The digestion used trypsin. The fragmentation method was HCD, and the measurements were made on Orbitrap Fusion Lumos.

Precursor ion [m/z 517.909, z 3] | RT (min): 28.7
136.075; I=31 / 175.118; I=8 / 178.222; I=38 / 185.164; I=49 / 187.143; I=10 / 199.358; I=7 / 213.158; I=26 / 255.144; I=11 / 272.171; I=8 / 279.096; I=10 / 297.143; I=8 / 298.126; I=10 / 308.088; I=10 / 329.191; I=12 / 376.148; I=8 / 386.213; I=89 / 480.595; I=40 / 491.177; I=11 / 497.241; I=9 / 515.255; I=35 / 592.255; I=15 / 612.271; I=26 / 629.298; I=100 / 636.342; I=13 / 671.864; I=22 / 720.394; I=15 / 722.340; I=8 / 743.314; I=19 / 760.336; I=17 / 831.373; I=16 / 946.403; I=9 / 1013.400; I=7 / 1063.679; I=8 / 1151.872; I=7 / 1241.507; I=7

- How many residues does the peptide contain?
  14 residues in total.

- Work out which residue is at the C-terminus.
  Residue: arginine (R).

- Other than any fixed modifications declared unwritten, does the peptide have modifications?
  None to report.

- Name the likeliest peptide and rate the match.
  {"IVETYDAMNEGGPR": "secure"}

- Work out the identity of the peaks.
  136.08 immonium Y
175.12 y1
185.16 a2
213.16 b2
255.14 y2-NH3
272.17 y2
279.10 internal YD
329.19 y3
386.21 y4
497.24 y5-H2O
515.26 y5
612.27 y6-NH3
629.30 y6
743.31 y7-NH3
760.34 y7
831.37 y8
946.40 y9

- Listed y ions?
  y1, y2, y3, y4, y5, y6, y7, y8 and y9.

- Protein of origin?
  3-oxoacyl-(Acyl-carrier-protein) synthase 1 KasA (kasA, I7FPP0), residues 122 to 135.